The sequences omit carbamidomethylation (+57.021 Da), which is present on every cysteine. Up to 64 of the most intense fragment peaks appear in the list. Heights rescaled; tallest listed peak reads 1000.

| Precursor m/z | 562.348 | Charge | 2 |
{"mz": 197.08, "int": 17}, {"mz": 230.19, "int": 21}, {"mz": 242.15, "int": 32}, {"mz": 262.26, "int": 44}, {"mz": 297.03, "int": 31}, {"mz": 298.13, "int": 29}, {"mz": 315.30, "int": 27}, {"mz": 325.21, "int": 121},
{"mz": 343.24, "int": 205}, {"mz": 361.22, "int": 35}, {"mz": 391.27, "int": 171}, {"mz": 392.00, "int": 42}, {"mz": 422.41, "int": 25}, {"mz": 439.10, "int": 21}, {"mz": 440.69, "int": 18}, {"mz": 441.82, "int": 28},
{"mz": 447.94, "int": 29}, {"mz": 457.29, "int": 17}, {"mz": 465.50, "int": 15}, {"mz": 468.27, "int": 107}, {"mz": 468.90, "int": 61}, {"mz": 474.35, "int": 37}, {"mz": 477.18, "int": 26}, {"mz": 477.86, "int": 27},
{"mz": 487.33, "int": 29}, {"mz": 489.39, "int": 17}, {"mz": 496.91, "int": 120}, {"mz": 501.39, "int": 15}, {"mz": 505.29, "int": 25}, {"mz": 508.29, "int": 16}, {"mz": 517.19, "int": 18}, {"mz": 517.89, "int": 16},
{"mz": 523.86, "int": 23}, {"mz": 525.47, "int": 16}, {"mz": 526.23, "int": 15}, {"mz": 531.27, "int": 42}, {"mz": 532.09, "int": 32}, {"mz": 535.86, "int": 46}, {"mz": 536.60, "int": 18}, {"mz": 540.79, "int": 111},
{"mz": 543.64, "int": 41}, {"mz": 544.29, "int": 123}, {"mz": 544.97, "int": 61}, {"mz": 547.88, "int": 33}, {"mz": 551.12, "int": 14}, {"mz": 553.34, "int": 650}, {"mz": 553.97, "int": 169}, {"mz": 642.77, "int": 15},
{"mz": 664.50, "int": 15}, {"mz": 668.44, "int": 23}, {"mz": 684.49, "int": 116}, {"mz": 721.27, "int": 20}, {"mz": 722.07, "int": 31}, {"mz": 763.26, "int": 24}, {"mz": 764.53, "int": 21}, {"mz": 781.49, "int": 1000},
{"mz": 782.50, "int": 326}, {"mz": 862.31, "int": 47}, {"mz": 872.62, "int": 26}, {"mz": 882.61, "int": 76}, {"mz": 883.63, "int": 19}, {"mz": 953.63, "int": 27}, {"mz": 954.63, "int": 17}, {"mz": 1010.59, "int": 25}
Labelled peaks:
mz,ion
262.26,y2 +SR
361.22,y3 +V
474.35,y4 +L
684.49,y6 +PL
781.49,y7 +P
391.27,y7(2+)
882.61,y8 +T
441.82,y8(2+)
953.63,y9 +A
1010.59,y10 +G
242.15,b3 +IGA
343.24,b4 +T
764.53,y7-17
468.27,y9-18(2+)
496.91,y10-18(2+)
325.21,b4-18
422.41,b5-18
315.30,a4
553.34,prec-18(2+)
782.50,y7 isotope
883.63,y8 isotope
954.63,y9 isotope
Putative peptide: IGATPPLLVSR
How sure: 99%
Mods: none | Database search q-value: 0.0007 | Organism: Trypanosoma brucei | Order not fixed by the main ion series: P6-L7, S10-R11

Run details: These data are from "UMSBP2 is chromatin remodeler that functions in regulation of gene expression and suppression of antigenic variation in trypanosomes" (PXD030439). Source species: Trypanosoma brucei. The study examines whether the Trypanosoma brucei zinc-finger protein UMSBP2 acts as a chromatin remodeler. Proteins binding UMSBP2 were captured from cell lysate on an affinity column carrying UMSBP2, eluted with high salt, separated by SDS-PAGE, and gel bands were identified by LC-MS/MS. Digestion enzyme: trypsin. Run on LTQ Orbitrap, fragmented with CID. Fragment masses are of low resolution, good to about 0.5 m/z.